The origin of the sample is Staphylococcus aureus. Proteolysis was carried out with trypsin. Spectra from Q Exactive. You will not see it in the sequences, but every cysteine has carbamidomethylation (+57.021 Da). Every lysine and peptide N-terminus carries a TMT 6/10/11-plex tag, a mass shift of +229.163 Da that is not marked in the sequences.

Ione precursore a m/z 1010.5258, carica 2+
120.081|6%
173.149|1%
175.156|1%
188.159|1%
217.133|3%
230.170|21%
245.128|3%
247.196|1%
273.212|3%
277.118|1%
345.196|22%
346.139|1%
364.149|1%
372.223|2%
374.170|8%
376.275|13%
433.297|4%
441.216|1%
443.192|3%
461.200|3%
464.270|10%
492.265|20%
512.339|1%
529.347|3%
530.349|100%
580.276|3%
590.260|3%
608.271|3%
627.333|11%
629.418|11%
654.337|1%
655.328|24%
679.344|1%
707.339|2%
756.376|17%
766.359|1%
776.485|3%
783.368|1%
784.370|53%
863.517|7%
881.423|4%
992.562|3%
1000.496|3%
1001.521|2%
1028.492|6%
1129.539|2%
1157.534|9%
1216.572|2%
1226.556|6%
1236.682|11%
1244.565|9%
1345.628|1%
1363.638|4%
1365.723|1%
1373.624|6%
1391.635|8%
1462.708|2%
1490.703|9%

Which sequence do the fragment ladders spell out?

The precursor sits at m/z 1010.5258 with charge 2+, so the neutral mass is 2019.037 Da.

y ladder, read from the C-terminal end, beginning with water plus a proton (19.018):
y1 376.275: +357.257 = K(+229.16)
y2 433.297: +57.022 = G
y3 530.349: +97.052 = P
y4 629.418: +99.069 = V
y5 776.485: +147.067 = F
y6 863.517: +87.032 = S
y7 992.562: +129.045 = E
y9 1236.682: +244.120 = tentatively F + P, or L/I + M, order unknown
y10 1365.723: +129.041 = E
Gap between the last y ion and the whole peptide (MH+): 654.32 = a stretch of undetermined residues

Stepping through the b ions from the N-terminus, beginning from a proton (1.007):
b1 345.196: +344.189 = D with the terminal +229.16
b2 492.265: +147.069 = F
b3 655.328: +163.063 = Y
b4 784.370: +129.042 = E
b5 881.423: +97.053 = P
b6 1028.492: +147.069 = F
b7 1157.534: +129.042 = E
b8 1244.565: +87.031 = S
b9 1391.635: +147.070 = F
b10 1490.703: +99.068 = V
Between the last b ion and the whole peptide (MH+ - H2O): 511.33 = a stretch of undetermined residues

Assigned peptide DFYEPFESFVPGK, theoretical mass 2019.040 Da.

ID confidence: 0.99
Fragment assignments:
120.081 imm. F
217.133 internal-PF-CO
230.170 cleaved tag
245.128 internal-PF
277.118 internal-FE
345.196 b_1
346.139 internal-FES-H2O
364.149 internal-FES
374.170 internal-EPF
376.275 y_1
433.297 y_2
461.200 internal-PFES
464.270 a_2
492.265 b_2
512.339 y_3-H2O
530.349 y_3
608.271 internal-PFESF
627.333 a_3
629.418 y_4
655.328 b_3
707.339 internal-PFESFV
756.376 a_4
766.359 b_4-H2O
776.485 y_5
784.370 b_4
863.517 y_6
881.423 b_5
992.562 y_7
1000.496 a_6
1001.521 precursor-H2O++
1028.492 b_6
1129.539 a_7
1157.534 b_7
1216.572 a_8
1226.556 b_8-H2O
1236.682 y_9
1244.565 b_8
1363.638 a_9
1365.723 y_10
1373.624 b_9-H2O
1391.635 b_9
1462.708 a_10
1490.703 b_10